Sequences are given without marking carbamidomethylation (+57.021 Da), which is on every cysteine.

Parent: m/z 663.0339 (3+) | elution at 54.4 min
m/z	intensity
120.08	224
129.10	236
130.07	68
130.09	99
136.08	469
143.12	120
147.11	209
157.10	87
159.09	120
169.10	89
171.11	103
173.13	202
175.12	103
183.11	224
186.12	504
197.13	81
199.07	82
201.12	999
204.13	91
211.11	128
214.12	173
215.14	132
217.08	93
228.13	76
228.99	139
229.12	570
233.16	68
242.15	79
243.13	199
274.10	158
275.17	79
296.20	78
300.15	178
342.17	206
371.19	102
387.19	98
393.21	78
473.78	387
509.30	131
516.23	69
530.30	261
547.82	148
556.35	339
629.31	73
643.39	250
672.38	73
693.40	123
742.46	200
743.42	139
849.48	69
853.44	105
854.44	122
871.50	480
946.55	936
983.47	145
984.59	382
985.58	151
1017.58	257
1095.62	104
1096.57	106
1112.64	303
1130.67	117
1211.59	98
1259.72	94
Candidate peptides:
1) EVISEGLELAPGVHPALAGK (99%)
Explained intensity: 46%; Cleavages seen: 9 of 19; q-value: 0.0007; Neutral mass: 1986.080 Da; Stretches of unproven order: E1-V2, I3-E8, P11-V13, P15-L17
Fragment ions:
* 129.10 = y1-18
* 130.09 = y1-17
* 147.11 = y1
* 186.12 = y2-18
* 201.12 = a2
* 204.13 = y2
* 211.11 = b2-18
* 229.12 = b2
* 242.15 = LAG internal
* 274.10 = SEG internal
* 275.17 = y3
* 300.15 = EGL internal
* 387.19 = ISEG internal
* 473.78 = y10^2
* 509.30 = y11^2
* 556.35 = y6
* 693.40 = y7
* 946.55 = y10
* 1017.58 = y11
* 1130.67 = y12

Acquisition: The sample: organism: Metallosphaera javensis and Candidatus Micrarchaeota ARM-1; material: whole cells; treatment: co-culture with symbiont ARM-1. The protein sample was treated with trypsin for digestion. The instrument was Orbitrap Exploris 480, and the fragmentation method was HCD.